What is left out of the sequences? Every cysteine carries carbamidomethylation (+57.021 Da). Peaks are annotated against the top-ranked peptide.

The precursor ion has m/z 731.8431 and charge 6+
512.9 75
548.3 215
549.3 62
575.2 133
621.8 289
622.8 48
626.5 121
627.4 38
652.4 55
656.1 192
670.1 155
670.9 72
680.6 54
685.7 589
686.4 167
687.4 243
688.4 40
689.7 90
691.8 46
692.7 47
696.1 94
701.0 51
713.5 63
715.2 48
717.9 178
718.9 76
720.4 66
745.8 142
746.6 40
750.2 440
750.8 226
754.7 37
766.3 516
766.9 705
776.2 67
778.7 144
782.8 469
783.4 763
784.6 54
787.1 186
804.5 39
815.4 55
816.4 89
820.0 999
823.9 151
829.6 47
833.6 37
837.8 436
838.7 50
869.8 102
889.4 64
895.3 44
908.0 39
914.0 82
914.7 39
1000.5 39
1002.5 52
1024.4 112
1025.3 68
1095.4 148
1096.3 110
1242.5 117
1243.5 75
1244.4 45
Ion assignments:
ion	m/z
y19^3	766.3
y21^3 +TI	837.8
b7	895.3
b8 +E	1024.4
b9 +A	1095.4
b9^2	548.3
b10 +F	1242.5
b10^2	621.8
b11^2 +M	687.4
b13^2 +EE	816.4
b8 13C	1025.3
b9 13C	1096.3
b10 13C	1243.5
Top hit: LNEIDFYEAFMEEPM(ox)TIPDKPNSEEEIVSFVEEHRR (0.75) / LNEIDFYEAFM(ox)EEPMTIPDKPNSEEEIVSFVEEHRR (0.15)
These differ only in where the modification sits.

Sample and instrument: The sample was digested using trypsin. Fragmentation type: CID. Low-resolution MS/MS; allow 0.5 m/z on fragment masses.